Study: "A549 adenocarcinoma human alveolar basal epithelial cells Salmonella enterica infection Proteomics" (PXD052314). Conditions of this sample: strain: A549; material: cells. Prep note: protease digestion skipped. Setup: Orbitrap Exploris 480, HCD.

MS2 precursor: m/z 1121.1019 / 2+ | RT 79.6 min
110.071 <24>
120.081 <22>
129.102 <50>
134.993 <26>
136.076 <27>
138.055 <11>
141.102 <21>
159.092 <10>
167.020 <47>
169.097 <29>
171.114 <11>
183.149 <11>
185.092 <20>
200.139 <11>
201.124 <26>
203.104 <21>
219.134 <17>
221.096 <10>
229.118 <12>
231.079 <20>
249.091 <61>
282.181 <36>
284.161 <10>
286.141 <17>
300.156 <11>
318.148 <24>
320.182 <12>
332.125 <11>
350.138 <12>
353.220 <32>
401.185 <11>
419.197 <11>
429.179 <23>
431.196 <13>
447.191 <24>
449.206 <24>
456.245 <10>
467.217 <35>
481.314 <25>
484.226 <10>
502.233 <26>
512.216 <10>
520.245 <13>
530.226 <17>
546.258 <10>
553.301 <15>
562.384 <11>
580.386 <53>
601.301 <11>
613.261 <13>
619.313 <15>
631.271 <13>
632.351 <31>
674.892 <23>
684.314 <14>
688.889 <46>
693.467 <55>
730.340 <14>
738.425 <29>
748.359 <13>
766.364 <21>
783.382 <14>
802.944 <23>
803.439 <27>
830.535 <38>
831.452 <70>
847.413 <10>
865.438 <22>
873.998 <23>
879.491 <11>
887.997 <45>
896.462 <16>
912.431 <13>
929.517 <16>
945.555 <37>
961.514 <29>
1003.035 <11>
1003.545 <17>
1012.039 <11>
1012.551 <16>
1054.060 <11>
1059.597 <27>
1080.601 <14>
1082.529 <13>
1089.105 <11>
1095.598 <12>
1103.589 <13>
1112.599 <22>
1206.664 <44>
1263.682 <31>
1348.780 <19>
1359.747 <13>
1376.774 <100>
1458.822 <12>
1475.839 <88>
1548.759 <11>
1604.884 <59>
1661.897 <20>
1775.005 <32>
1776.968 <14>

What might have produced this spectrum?
APLAKVIHDNFGIVEGLM[+15.9949]TTV
Confidence in the match: near certain

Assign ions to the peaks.
immonium H 110.071
immonium F 120.081
a2 141.102
b2 169.097
internal-GI 171.114
internal-TT-H2O 185.092
internal-AK 200.139
y2-H2O 201.124
internal-TT 203.104
y2 219.134
internal-M[+15.9949]T-CO 221.096
internal-VE 229.118
internal-M[+15.9949]T-H2O 231.079
internal-M[+15.9949]T 249.091
b3 282.181
internal-VEG 286.141
internal-EGL 300.156
internal-GLM[+15.9949] 318.148
y3 320.182
internal-M[+15.9949]TT-H2O 332.125
internal-M[+15.9949]TT 350.138
b4 353.220
internal-GLM[+15.9949]T 419.197
internal-EGLM[+15.9949] 447.191
y4-H2O 449.206
y4 467.217
b5 481.314
b6 580.386
y6-H2O 619.313
b12 2+ 632.351
b13 2+ 688.889
b7 693.467
b14 2+ 738.425
y7-H2O 748.359
y7 766.364
b15 2+ 802.944
b15 2+ iso1 803.439
b8 830.535
b16 2+ 831.452
y8 865.438
b17-NH3 2+ 879.491
b17 2+ 887.997
b9 945.555
b18 2+ 961.514
b19-H2O 2+ 1003.035
b19-H2O 2+ iso1 1003.545
b19 2+ 1012.039
b20-NH3 2+ 1054.060
b10 1059.597
prec-CH4SO 2+ 1089.105
prec-NH3 2+ 1112.599
b11 1206.664
b12 1263.682
a13 1348.780
b13-NH3 1359.747
b13 1376.774
b14-NH3 1458.822
b14 1475.839
b15 1604.884
b16 1661.897
b17 1775.005

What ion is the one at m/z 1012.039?
The ion b19 2+ accounts for m/z 1012.039: the first 19 residues (APLAKVIHDNFGIVEGLMT), charge 2+.

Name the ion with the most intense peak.
The peak at m/z 1376.774 is b13: the first 13 residues (APLAKVIHDNFGI), charge 1+.